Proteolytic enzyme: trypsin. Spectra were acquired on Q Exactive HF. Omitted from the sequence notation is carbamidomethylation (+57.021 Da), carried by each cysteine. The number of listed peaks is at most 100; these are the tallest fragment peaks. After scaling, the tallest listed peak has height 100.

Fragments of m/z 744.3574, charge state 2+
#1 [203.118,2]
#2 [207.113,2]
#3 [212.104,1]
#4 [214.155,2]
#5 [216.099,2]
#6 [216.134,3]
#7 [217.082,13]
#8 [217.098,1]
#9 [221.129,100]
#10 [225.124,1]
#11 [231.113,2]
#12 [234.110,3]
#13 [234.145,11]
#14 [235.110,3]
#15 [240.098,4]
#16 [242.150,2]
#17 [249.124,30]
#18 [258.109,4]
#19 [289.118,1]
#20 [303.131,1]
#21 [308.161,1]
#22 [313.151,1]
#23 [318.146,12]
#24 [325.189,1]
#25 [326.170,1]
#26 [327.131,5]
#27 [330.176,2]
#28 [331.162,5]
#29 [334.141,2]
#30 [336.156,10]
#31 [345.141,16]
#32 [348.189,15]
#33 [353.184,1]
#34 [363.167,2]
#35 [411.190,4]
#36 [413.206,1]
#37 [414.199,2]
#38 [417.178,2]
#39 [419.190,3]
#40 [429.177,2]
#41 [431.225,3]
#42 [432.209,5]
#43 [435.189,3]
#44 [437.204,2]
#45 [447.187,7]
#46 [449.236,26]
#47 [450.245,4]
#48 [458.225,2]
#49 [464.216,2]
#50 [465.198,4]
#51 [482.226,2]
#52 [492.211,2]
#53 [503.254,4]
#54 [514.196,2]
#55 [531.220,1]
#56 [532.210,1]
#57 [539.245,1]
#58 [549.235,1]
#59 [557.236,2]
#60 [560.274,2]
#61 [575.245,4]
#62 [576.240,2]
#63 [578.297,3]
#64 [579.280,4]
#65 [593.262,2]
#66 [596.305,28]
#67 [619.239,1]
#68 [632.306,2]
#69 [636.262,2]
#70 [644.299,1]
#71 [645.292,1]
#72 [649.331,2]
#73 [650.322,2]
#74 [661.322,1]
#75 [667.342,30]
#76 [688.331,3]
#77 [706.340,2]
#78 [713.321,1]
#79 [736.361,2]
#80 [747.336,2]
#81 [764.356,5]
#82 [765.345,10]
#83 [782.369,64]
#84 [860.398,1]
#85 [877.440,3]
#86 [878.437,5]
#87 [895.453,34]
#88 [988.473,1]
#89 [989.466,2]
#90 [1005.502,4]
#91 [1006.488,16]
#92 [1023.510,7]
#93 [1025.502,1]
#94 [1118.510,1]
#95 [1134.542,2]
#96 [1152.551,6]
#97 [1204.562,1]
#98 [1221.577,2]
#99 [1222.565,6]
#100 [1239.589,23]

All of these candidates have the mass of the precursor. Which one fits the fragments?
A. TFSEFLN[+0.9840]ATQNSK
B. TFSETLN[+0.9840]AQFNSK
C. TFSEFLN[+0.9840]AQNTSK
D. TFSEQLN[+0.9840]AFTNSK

(D)
Count the b and y ions that match: 8 for A, 8 for B, 8 for C and 15 for D.

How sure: 99%
Fragment matches:
ion	m/z
int FS-28	207.113
int QL-28	214.155
int TN	216.099
y2-18	216.134
int SE	217.082
int FS-18	217.098
a2	221.129
b2-18	231.113
y2	234.145
int FS	235.110
int EQ-18	240.098
int QL	242.150
b2	249.124
int EQ	258.109
int TNS	303.131
a3	308.161
b3-18	318.146
int SEQ-18	327.131
y3-18	330.176
y3-17	331.162
int N[+0.9840]AF	334.141
b3	336.156
int SEQ	345.141
y3	348.189
int FTN	363.167
y4-18	431.225
y4-17	432.209
int N[+0.9840]AFT	435.189
a4	437.204
b4-18	447.187
y4	449.236
int SEQL	458.225
b4	465.198
int FSEQ	492.211
y9-18(2+)	503.254
b5-18	575.245
y5-18	578.297
y5-17	579.280
b5	593.262
y5	596.305
y6-18	649.331
y6-17	650.322
y6	667.342
b6-18	688.331
b6	706.340
y7-18	764.356
y7-17	765.345
y7	782.369
y8-18	877.440
y8	895.453
y9-18	1005.502
y9-17	1006.488
y9	1023.510
y10-18	1134.542
y10	1152.551
y11-18	1221.577
y11-17	1222.565
y11	1239.589